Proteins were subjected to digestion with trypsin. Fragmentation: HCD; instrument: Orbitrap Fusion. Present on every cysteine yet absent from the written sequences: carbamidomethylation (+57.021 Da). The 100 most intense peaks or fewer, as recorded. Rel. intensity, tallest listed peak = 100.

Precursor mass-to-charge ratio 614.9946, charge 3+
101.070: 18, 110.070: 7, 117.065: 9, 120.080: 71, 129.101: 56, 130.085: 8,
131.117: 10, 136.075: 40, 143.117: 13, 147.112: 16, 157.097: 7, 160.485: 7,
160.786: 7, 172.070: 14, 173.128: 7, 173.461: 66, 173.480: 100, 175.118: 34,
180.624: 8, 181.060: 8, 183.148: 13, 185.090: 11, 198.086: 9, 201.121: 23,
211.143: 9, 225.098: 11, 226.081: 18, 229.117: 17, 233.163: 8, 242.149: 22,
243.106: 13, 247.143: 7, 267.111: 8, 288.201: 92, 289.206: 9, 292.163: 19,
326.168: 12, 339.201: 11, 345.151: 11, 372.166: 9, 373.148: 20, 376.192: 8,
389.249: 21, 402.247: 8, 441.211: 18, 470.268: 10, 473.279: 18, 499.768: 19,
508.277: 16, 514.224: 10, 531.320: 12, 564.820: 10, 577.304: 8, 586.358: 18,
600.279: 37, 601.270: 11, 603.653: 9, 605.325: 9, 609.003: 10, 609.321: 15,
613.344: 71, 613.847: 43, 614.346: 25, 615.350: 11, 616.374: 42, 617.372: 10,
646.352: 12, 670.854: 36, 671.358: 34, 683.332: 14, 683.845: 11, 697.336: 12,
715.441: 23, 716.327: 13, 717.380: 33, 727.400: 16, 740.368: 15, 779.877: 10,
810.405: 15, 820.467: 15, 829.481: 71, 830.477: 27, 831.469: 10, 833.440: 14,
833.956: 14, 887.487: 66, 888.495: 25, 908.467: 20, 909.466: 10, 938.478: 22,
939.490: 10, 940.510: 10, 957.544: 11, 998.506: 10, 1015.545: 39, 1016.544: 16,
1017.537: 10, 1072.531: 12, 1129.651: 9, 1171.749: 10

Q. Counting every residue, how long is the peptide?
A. 16 residues long.

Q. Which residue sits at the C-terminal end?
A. R (arginine).

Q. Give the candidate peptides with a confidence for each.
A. QNFIDPLQGLADKDLR
Chance of being right: 99%

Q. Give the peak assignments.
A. 175.118 (y1) | 288.201 (y2) | 531.320 (y4) | 646.352 (y5) | 717.380 (y6) | 887.487 (y8) | 1015.545 (y9) | 508.277 (y9++) | 564.820 (y10++) | 613.344 (y11++) | 670.854 (y12++) | 727.400 (y13++) | 243.106 (b2) | 499.768 (y9-NH3++) | 225.098 (b2-H2O) | 226.081 (b2-NH3) | 372.166 (b3-H2O) | 373.148 (b3-NH3) | 600.279 (b5-H2O) | 810.405 (b7-H2O) | 101.070 (a1) | 609.321 (parent-NH3+++) | 183.148 (internal PL-CO) | 201.121 (internal ID-CO) | 211.143 (internal PL) | 229.117 (internal ID) | 242.149 (internal LQ) | 326.168 (internal IDP) | 339.201 (internal PLQ) | 120.080 (imm. F) | 289.206 (y2 isotope) | 613.847 (y11++ isotope) | 614.346 (y11++ 2nd isotope) | 671.358 (y12++ isotope) | 888.495 (y8 isotope) | 1016.544 (y9 isotope)

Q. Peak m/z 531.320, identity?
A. What appears at m/z 531.320 is y4, namely the last 4 residues (KDLR), charge 1+.

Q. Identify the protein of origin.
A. Endophilin-A2 (ROHU_014878, A0A498NS04), residues 122 to 137; number of other genes with the same peptide: 1.